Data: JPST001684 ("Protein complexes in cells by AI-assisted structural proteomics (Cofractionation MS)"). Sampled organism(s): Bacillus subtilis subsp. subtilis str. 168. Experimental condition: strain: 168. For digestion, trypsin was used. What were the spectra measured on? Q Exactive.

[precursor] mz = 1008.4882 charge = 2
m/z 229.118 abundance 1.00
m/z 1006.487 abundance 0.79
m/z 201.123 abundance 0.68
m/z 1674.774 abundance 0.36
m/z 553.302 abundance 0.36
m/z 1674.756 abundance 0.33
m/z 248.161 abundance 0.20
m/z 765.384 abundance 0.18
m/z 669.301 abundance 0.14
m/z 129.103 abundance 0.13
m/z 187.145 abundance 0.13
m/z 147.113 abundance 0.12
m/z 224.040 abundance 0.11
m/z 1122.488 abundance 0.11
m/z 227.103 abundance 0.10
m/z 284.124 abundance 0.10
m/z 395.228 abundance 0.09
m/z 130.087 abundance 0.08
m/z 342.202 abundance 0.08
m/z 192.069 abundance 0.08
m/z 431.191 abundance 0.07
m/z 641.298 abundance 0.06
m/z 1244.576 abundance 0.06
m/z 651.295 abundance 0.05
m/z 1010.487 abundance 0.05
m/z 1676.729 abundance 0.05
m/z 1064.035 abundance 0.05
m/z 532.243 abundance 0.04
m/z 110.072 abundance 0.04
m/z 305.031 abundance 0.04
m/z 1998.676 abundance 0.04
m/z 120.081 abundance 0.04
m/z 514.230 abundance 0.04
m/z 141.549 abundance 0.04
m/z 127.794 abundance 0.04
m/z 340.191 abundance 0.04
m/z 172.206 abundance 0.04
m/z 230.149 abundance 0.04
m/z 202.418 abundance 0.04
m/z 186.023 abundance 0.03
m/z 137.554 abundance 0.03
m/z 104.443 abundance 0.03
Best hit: DLLPEGFTHPGSPN(+0.98)GTFTK
Estimated probability: 0.98
Also possible: none found
Molecular formula: C91H134N22O30 | Calculated mass: 2014.9636 Da | Precursor mass error: -0.9 ppm | Bonds covered: 9 of 18 | Order taken from the database: D1-L2, P4-F7, T8-H9, P10-S12, P13-N14, G15-T16
Fragment ions:
imm H: 110.07
imm F: 120.08
y1-H2O: 129.10
y1-NH3: 130.09
y1: 147.11
a2: 201.12
internal PE: 227.10
b2: 229.12
y2-H2O: 230.15
y2: 248.16
internal PEG: 284.12
b3: 342.20
y3: 395.23
internal PEGF: 431.19
internal PEGFT: 532.24
y5: 553.30
y6-NH3: 651.30
internal PEGFTH: 669.30
y7: 765.38
y10: 1006.49
b9: 1010.49
y12: 1244.58
y16: 1674.77